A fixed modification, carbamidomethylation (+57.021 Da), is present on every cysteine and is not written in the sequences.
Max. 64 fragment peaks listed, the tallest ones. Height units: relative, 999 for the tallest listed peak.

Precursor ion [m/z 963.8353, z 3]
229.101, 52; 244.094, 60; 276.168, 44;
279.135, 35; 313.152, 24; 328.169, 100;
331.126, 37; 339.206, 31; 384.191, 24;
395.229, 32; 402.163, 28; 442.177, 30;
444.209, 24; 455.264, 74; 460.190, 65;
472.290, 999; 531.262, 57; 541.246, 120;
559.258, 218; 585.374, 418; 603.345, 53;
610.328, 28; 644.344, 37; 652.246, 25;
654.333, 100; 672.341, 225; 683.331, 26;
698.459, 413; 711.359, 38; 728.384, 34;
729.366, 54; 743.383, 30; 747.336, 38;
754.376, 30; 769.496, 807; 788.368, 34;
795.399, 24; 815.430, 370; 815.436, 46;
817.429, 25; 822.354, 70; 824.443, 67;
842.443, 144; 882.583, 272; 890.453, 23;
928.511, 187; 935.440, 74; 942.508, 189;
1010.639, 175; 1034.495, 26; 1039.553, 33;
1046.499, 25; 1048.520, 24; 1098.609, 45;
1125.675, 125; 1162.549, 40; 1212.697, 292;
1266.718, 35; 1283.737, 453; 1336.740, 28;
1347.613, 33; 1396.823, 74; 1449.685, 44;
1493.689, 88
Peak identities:
276.17,y_2 +TR
472.29,y_4 +PV
585.37,y_5 +L
698.46,y_6 +L
769.50,y_7 +A
882.58,y_8 +L
1010.64,y_9 +Q
1125.68,y_10 +D
1212.70,y_11 +S
1283.74,y_12 +A
1396.82,y_13 +I
460.19,b_5
559.26,b_6 +V
672.34,b_7 +I
729.37,b_8 +G
842.44,b_9 +L
1046.50,b_11 +GM[Oxidation]
1493.69,b_15
455.26,y_4-NH3
1266.72,y_12-NH3
442.18,b_5-H2O
541.25,b_6-H2O
654.33,b_7-H2O
711.36,b_8-H2O
824.44,b_9-H2O
531.26,a_6
644.34,a_7
942.51,precursor-CH4SO+++
229.10,int(PM)
244.09,int(EN)
328.17,int(PMV)
331.13,int(SDQ)
402.16,int(ASDQ)
444.21,int(SDQL)
Leading candidate: SGSPMVIGLGM[Oxidation]GENFIASDQLALLPVTR
How sure: 99%
Elemental formula: C126H209N33O40S2
Precursor error: +2.2 ppm
Species: Enterobacter cloacae
Observed mass: 2888.484 Da

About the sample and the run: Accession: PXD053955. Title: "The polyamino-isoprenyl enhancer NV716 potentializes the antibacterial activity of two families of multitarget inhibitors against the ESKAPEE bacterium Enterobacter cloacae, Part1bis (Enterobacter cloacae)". The material is from Enterobacter cloacae. The sample: strain: ATCC 23355; material: cell lysate; extract: streptavidin enrichment of click-labelled proteins. The proteins were cleaved with trypsin. Run on Q Exactive Plus. Where isotope peaks gave a fragment's charge, it was converted to its singly charged m/z.